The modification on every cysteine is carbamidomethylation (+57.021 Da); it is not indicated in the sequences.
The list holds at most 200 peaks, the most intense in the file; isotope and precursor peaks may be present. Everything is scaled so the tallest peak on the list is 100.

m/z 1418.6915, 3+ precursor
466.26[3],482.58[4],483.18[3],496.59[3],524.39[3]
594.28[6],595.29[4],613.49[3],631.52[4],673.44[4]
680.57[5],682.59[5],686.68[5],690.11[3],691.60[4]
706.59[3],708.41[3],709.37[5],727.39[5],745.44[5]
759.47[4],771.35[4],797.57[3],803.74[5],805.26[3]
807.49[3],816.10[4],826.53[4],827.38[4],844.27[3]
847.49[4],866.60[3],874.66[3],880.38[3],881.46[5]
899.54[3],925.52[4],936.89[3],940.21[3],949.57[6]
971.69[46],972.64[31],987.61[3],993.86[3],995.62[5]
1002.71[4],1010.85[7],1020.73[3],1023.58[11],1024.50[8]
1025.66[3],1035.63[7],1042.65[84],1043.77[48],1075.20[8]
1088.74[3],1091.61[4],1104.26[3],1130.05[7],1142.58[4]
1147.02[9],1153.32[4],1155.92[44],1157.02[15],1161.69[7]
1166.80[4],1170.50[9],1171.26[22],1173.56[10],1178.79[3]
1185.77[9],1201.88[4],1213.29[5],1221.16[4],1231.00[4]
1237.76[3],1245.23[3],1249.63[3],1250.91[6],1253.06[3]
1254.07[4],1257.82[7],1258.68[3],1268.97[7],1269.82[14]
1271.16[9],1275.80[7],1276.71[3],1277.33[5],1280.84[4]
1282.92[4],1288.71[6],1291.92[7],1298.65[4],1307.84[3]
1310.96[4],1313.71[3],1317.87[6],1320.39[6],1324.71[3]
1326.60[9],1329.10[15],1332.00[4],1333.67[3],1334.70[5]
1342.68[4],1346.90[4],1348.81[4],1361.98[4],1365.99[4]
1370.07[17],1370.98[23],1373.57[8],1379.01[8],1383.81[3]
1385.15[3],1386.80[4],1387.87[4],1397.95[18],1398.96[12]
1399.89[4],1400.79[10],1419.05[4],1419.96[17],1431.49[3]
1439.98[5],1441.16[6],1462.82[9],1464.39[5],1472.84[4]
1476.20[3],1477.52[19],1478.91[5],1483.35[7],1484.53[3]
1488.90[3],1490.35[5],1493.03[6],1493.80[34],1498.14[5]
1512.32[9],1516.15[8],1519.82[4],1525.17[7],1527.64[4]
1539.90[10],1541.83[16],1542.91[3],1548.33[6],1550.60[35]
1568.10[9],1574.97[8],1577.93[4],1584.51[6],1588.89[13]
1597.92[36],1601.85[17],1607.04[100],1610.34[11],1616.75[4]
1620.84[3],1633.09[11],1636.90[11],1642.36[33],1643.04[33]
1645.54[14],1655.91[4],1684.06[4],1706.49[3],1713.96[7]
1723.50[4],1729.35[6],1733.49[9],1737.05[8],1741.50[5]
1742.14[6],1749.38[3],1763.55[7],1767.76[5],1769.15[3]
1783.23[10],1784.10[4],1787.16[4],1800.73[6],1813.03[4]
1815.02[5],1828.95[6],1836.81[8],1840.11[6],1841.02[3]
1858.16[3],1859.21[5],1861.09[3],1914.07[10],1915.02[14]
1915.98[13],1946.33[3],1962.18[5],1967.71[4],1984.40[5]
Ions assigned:
ion	m/z
y8	874.66
y9 +P	971.69
y10 +A	1042.65
y11 +I	1155.92
y13 +EL	1397.95
y17	1858.16
y22++	1171.26
y29++	1568.10
b10	1023.58
b18	1914.07
b25++	1329.10
b28++ +TVE	1493.80
b29++ +L	1550.60
b30++ +I	1607.04
b31++ +A	1642.36
b34++ +PIA	1783.23
b26-H2O++	1370.98
y15 or b30-H2O++	1597.92
y9 iso1	972.64
b10 iso1	1024.50
y10 iso1	1043.77
y11 iso1	1157.02
y13 iso1	1398.96
b18 iso1	1915.02
What it could be:
1) TTDVTGVVHLPEGTEMVM(ox)PGDN(deam)VEMTVELIAPIAIEDGTR [40%]
2) TTDVTGVVHLPEGTEM(ox)VMPGDN(deam)VEMTVELIAPIAIEDGTR [35%]

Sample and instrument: The sample was prepared from Staphylococcus aureus subsp. aureus str. Newman. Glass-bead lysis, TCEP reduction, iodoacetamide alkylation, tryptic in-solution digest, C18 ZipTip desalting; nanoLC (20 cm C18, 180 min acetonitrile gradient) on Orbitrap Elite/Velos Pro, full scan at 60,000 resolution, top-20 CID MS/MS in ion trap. Protease: trypsin. Ion dissociation was performed by CID. Low-resolution MS/MS; allow 0.5 m/z on fragment masses.